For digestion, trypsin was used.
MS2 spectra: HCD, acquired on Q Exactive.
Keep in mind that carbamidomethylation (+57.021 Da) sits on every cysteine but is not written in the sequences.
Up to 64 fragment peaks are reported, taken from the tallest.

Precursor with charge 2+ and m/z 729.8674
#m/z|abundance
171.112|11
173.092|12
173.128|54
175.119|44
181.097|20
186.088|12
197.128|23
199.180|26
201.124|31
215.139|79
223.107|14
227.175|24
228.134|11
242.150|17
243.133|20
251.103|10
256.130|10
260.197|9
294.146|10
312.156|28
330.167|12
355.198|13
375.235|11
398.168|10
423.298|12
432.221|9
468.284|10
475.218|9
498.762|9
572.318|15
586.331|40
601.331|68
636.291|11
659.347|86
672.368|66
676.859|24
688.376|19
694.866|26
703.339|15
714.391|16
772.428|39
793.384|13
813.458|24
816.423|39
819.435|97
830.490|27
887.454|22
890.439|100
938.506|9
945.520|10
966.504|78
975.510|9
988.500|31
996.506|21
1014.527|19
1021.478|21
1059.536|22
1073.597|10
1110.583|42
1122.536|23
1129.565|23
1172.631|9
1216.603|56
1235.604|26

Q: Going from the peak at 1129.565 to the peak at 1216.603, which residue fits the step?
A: Difference 87.038, in line with serine (S) (residue mass 87.032).

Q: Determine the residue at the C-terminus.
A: Arginine [R].

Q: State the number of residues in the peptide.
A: Number of residues: 12.

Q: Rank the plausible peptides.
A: EISYFFAPEVTR, almost certain

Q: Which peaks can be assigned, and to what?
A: 175.12 [y1], 375.24 [y3], 601.33 [y5], 672.37 [y6], 819.44 [y7], 966.50 [y8], 1129.57 [y9], 1216.60 [y10], 243.13 [b2], 330.17 [b3], 312.16 [b3-H2O], 475.22 [b4-H2O], 215.14 [a2], 398.17 [int SYF]
Further peaks fit a co-eluting peptide: IPSAVGYQPTLATDLGGLQER (3+, m/z 729.39): 432.22 [y3], 468.28 [b5], 659.35 [y6], 772.43 [y7], 816.42 [b8], 887.45 [y8], 988.50 [y9], 1014.53 [b10], 1059.54 [y10], 1172.63 [y11]